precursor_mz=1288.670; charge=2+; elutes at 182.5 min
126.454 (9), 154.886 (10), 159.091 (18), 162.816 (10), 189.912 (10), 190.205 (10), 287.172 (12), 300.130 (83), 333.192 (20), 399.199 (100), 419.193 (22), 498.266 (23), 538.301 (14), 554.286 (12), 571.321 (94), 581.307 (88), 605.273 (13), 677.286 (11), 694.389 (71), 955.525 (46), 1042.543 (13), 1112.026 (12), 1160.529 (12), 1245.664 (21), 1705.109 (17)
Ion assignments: y2 +WK (333.192), y8 (955.525), b3 +[Carbamyl]-AGQ (300.130), b4 +V (399.199), b5 +V (498.266), b6-18 (581.307), b7-18 (694.389), immonium W (159.091)
Suggested sequence: [Carbamyl]-AGQVVTIWAAGAGATHSPPTDLVWK
Conf.: possible
Neutral mass: 2575.325 Da

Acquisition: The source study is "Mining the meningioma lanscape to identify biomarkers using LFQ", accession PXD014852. The specimen is from Homo sapiens. Sample details: material: brain tumor tissue; clinical group: meningioma. Proteins were proteolysed with trypsin. For these measurements the instrument was Q Exactive and fragmentation was done by HCD.